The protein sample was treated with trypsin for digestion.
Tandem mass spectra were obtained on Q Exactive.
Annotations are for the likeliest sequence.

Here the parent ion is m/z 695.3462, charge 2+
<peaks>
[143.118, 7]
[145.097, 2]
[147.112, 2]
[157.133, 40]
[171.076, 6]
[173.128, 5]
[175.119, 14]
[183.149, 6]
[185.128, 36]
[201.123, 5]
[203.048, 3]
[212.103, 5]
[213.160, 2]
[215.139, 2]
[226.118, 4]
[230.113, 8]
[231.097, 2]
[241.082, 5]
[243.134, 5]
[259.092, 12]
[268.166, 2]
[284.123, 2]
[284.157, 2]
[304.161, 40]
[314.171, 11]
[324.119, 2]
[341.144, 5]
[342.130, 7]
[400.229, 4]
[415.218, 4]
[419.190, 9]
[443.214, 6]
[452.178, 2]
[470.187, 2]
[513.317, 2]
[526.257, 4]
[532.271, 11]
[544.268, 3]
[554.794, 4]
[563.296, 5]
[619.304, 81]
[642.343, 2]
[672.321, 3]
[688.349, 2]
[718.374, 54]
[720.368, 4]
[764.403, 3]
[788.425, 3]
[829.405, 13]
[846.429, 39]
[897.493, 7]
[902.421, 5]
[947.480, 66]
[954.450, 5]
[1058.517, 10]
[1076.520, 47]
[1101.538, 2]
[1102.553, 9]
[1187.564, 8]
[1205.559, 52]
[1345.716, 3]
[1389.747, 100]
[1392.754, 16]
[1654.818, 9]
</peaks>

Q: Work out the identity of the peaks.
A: [(175.12, "y1"), (304.16, "y2"), (419.19, "y3"), (532.27, "y4"), (619.30, "y5"), (718.37, "y6"), (846.43, "y7"), (947.48, "y8"), (1076.52, "y9"), (1205.56, "y10"), (185.13, "b2"), (314.17, "b3"), (443.21, "b4"), (672.32, "b6"), (829.41, "y7-NH3"), (1058.52, "y9-H2O"), (1187.56, "y10-H2O"), (157.13, "a2"), (415.22, "a4"), (173.13, "internal SL-CO"), (201.12, "internal SL"), (212.10, "internal TQ-H2O"), (215.14, "internal LE-CO"), (230.11, "internal TQ"), (231.10, "internal ET"), (241.08, "internal EE-H2O"), (243.13, "internal LE"), (259.09, "internal EE")]

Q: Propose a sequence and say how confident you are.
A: ALEETQVSLDER
Probability: 0.99

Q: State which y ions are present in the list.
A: y1, y2, y3, y4, y5, y6, y7, y8, y9 and y10.

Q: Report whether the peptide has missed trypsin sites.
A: It has none.

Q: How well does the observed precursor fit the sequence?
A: Compared with the calculated m/z (695.3464), the error amounts to -0.4 ppm.

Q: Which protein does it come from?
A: Multimerin-2 (MMRN2, Q9H8L6), residues 514 to 525.